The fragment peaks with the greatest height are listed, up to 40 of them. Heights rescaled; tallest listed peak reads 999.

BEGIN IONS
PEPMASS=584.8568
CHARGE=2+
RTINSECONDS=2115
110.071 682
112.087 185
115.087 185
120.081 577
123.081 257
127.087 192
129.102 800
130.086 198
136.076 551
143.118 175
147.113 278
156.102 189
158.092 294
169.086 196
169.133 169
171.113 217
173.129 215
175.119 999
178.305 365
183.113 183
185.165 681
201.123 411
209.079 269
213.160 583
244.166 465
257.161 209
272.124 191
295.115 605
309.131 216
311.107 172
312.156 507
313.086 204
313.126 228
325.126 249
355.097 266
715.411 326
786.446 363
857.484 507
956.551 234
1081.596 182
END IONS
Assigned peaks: 175.119 y1 | 715.411 y7 | 786.446 y8 | 857.484 y9 | 956.551 y10 | 213.160 b2 | 158.092 y1-NH3 | 185.165 a2 | 272.124 internal SSP | 112.087 immonium R-NH3
Matches: {"VLVAAGSSPVLR": "90%"}
Chemical formula: C52H93N15O15
Calculated mass: 1167.6976 Da
Mass error: +1.3 ppm
Bond coverage: 5 of 11
Protein match: Uncharacterized protein (O3P69_020640, A0AAW0TQ28)
Stretches of unproven order: V1-L2, G6-L11

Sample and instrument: The biological source of the sample is Scylla paramamosain. Label-free proteomics of mud crab gills to study responses to low (5 ppt) and high (33 ppt) salinity compared with 25 ppt control, after 6 hours and 10 days of exposure. Three individuals per group were sampled. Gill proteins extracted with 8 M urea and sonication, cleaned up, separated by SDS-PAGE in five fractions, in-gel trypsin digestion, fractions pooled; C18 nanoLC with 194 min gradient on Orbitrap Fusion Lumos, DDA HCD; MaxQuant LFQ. Cleaved with trypsin. The fragmentation method was HCD, and the measurements were made on Orbitrap Fusion Lumos.